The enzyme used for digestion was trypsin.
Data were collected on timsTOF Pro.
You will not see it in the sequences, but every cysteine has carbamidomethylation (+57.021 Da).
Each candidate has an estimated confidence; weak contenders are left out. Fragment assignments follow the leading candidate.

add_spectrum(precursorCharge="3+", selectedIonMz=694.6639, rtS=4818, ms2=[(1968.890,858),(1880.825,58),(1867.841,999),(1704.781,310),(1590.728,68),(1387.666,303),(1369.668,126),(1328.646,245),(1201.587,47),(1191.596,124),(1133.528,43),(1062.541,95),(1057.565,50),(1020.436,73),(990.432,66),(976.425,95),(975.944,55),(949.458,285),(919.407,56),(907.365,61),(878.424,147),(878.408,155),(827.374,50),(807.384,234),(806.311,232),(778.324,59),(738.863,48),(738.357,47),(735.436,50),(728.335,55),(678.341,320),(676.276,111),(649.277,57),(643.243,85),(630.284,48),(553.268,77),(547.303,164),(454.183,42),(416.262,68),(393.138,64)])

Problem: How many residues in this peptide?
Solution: The peptide has 17 residues.

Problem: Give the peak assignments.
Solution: y3 +LQR at 416.262, y4 +M at 547.303, y5 +M at 678.341, y6 +E at 807.384, y7 +A at 878.424, y8 +A at 949.458, y14 at 1704.781, y15 +Y at 1867.841, y16 +T at 1968.890, b9 at 1133.528, y16-H2O^2 at 975.944

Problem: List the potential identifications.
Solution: ITYQDFHEVAAEMMLQR (confidence 0.99)

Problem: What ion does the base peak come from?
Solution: The peak at m/z 1867.841 is assigned to y15, which represents the last 15 residues (YQDFHEVAAEMMLQR), charge 1+.

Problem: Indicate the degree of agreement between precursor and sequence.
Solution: From the calculated m/z, 694.6643, an error of -0.6 ppm follows.

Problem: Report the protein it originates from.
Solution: EF-hand domain-containing protein (BJG266_LOCUS24770, A0A815X3S6, Adineta steineri), residues 83 to 99; number of other genes with the same peptide: 3.